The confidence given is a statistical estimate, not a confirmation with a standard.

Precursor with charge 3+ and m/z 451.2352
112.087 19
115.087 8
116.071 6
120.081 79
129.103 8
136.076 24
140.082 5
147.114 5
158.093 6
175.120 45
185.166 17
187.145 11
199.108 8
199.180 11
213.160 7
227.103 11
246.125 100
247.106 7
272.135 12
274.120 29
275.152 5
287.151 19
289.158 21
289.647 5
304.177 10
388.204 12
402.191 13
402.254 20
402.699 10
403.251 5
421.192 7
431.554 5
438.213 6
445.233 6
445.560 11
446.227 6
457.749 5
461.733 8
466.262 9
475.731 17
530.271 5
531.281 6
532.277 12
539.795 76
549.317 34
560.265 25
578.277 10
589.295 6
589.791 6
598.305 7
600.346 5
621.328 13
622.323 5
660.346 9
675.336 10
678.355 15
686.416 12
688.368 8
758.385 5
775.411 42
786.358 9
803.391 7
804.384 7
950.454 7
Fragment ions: none
Leading candidate: no reliable match

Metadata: Cleaved with trypsin. The data were collected using HCD fragmentation.